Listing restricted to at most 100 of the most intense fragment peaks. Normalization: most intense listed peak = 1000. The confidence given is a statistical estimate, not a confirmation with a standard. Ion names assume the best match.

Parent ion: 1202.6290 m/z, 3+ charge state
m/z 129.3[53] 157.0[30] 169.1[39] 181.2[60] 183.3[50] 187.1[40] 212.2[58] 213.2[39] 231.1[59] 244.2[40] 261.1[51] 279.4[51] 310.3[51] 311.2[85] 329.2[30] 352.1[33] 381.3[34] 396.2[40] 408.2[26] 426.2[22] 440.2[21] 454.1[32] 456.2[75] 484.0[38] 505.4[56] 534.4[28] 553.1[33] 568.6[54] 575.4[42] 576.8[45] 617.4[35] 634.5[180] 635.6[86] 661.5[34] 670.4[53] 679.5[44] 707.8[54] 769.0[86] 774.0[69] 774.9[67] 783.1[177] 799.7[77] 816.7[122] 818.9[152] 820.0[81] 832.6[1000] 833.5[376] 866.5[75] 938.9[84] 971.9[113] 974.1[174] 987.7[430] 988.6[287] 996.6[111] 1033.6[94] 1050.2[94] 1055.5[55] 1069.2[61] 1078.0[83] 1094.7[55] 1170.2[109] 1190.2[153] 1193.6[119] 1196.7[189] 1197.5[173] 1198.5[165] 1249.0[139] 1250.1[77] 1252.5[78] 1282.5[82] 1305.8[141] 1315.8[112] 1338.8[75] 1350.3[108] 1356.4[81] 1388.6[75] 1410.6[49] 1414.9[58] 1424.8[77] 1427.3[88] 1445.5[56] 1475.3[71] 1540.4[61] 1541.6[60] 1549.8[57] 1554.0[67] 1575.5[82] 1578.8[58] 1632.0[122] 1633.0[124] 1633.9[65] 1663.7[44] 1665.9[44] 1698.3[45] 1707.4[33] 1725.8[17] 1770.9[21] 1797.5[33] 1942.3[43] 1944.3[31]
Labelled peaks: 456.2 -> y4+; 996.6 -> y10+; 1632.0 -> y15+; 816.7 -> y15++; 971.9 -> y18++; 1078.0 -> y20++; 1170.2 -> y22++; 576.8 -> b10++; 634.5 -> b11++; 783.1 -> b14++; 1663.7 -> b15+; 832.6 -> b15++; 938.9 -> b17++; 987.7 -> b18++; 1249.0 -> b22++; 1305.8 -> b23++; 1540.4 -> b28++; 1575.5 -> y29-H2O++ or b29++; 1196.7 -> precursor-H2O+++
Putative IDs:
#1 RQGPPHINHDDPSLVPN[Deamidated]VPYFDLPAGLMAPLVK: 65%
Neutral mass: 3604.865 Da

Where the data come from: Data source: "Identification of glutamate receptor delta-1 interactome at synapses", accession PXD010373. The sample was taken from Mus musculus. The study maps proteins that bind the glutamate receptor delta-1 (GluD1) at developing synapses, to explain how it organises inhibitory synapses. GluD1 was immunoprecipitated from synaptic membrane fractions of postnatal day 15 mouse brains in three independent replicates, each compared with a control pull-down using total rabbit IgG. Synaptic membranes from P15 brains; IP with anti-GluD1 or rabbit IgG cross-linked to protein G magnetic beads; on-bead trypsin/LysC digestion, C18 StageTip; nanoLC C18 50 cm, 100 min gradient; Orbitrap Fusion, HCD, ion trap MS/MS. Proteolytic enzyme: trypsin. The spectra come from Orbitrap Fusion Lumos, and fragmentation was by HCD. Low-resolution MS/MS; allow 0.5 m/z on fragment masses.